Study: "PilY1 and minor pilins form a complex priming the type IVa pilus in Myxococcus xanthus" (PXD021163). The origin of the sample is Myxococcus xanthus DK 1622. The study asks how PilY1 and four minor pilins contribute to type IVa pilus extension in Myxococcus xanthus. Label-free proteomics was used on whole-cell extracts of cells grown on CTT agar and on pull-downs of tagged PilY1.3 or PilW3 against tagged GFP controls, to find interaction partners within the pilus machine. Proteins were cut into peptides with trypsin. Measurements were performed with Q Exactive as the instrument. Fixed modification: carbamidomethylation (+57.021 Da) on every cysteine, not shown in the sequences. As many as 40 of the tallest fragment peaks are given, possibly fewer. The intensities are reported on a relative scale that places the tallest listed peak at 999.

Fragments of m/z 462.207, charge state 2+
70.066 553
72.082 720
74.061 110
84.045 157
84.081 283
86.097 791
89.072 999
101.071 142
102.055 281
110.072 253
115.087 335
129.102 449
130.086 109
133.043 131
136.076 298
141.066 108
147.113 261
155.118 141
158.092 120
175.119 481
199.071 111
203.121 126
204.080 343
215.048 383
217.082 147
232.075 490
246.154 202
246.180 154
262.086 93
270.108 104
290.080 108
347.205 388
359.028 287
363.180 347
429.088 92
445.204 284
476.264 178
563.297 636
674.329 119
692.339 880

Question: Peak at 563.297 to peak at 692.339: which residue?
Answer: Taking the difference yields 129.042, in agreement with glutamate (E), residue mass 129.043.

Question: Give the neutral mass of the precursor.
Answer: The calculation (m/z − 1.00728) × 2 returns 922.399 Da.

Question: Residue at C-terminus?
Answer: Arginine, i.e. R.

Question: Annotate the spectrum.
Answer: 175.12 [y1+ +R] | 363.18 [y3+ +GM] | 476.26 [y4+ +L] | 563.30 [y5+ +S] | 692.34 [y6+ +E] | 232.08 [b2+ +AC] | 158.09 [y1-NH3+] | 674.33 [y6-H2O+] | 204.08 [a2+] | 84.05 [immonium E-H2O] | 86.10 [immonium L/I] | 102.06 [immonium E] | 133.04 [immonium C(cam)]

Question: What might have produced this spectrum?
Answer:
  ACESLGMR: 0.99

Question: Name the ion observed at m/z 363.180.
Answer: The ion y3+ accounts for m/z 363.180: the last 3 residues (GMR), charge 1+.

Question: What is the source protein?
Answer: Bifunctional protein FolD 1 (folD1, Q1DA76), residues 55 to 62.

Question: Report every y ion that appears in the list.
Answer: y1, y3, y4, y5 and y6.